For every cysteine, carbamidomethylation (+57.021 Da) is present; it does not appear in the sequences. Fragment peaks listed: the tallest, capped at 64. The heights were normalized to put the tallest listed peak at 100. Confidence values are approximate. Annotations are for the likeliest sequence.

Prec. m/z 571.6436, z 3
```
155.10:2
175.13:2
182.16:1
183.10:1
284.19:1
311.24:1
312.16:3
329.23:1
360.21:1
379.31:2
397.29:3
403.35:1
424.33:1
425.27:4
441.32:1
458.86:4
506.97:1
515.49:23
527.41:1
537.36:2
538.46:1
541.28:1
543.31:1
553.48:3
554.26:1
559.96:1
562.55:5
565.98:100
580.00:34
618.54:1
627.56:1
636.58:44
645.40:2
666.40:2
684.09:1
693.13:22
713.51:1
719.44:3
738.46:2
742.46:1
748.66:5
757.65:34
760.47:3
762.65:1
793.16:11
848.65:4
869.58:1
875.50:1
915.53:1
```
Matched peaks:
312.16 b3-NH3
425.27 b4-NH3
458.86 y7++
515.49 y8++
565.98 precursor-H2O+++
580.00 y9++
636.58 y10++
645.40 y5
666.40 b6-H2O
693.13 y11++
748.66 y12-H2O++
757.65 y12++
760.47 y6
793.16 y13++
Top candidate: QAELLEIRDELVER
Posterior probability: 0.99
Monoisotopic mass: 1711.9105 Da
Precursor mass error: -0.9 ppm
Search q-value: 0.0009
Precursor neutral mass: 1711.909 Da
Stretches of unproven order: E10-R14

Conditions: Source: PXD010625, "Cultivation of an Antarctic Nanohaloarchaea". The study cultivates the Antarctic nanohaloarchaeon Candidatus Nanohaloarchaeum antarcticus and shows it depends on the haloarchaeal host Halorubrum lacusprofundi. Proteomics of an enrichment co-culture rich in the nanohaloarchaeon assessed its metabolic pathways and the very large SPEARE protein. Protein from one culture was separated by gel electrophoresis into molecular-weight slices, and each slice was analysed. Recorded for this sample: run type: fraction series; organism: Candidatus Nanohaloarchaeum antarcticus with Halorubrum lacusprofundi (enrichment co-culture); material: cells (whole cell protein extract); extract: SDS-PAGE gel slice, in-gel trypsin digest; fraction: gel slice 95-175 kDa. Proteins were digested with trypsin. Instrument = Orbitrap Fusion Lumos. Fragment m/z values are accurate only to about 0.5.